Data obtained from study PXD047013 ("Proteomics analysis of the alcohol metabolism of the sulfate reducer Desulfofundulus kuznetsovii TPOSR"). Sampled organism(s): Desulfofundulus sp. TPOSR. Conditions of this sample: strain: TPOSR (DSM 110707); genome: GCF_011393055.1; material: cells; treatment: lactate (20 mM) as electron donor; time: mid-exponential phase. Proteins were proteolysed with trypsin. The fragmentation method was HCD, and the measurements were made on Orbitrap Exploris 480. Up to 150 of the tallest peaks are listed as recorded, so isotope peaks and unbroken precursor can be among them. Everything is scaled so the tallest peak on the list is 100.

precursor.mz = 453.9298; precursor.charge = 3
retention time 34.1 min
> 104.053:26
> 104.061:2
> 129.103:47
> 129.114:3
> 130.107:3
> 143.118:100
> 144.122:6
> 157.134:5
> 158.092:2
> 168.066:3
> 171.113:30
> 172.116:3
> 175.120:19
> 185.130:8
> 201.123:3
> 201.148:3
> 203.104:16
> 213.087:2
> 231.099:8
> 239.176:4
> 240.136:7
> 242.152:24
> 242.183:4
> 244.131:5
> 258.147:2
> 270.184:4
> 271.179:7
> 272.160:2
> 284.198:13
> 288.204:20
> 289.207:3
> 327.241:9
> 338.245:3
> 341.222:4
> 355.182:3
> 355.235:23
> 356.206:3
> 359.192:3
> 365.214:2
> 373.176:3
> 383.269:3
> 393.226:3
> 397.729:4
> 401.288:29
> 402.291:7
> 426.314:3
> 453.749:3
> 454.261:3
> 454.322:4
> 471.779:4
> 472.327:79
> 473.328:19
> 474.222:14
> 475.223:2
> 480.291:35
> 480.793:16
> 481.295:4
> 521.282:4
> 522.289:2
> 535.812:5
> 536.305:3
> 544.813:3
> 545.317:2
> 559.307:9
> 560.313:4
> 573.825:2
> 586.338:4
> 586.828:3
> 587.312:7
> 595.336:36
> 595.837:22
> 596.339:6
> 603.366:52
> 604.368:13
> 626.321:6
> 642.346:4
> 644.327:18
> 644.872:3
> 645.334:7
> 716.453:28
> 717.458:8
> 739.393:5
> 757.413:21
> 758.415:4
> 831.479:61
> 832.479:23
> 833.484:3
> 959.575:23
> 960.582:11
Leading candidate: AVTEKDIMAILR
Probability: 0.99
Modifications: none; Monoisotopic mass: 1358.7592 Da; Mass error: +6.2 ppm; Explained intensity: 80%; Bond coverage: 11 of 11; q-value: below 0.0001
Interpreted peaks:
M immonium 104.053
R immonium 129.114
a2 143.118
a2 iso1 144.122
internal AI-CO 157.134
y1-NH3 158.092
b2 171.113
b2 iso1 172.116
y1 175.120
internal AI 185.130
internal VT 201.123
y3^2 201.148
internal TE-CO 203.104
internal TE-H2O 213.087
internal TE 231.099
internal EK-H2O 240.136
internal KD 244.131
internal EK 258.147
y2-NH3 271.179
b3 272.160
y2 288.204
y2 iso1 289.207
internal TEK 359.192
internal EKD 373.176
y3 401.288
y3 iso1 402.291
y8-NH3^2 471.779
y4 472.327
y4 iso1 473.328
internal TEKD 474.222
internal TEKD iso1 475.223
y8^2 480.291
y8^2 iso1 480.793
y8^2 iso2 481.295
y9-H2O^2 535.812
y9-NH3^2 536.305
y9^2 544.813
y9^2 iso1 545.317
y5-NH3 586.338
y10-NH3^2 586.828
y10^2 595.336
y10^2 iso1 595.837
y10^2 iso2 596.339
y5 603.366
y5 iso1 604.368
b6-H2O 626.321
b6 644.327
y11^2 644.872
b6 iso1 645.334
y6 716.453
y6 iso1 717.458
b7 757.413
b7 iso1 758.415
y7 831.479
y7 iso1 832.479
y7 iso2 833.484
y8 959.575
y8 iso1 960.582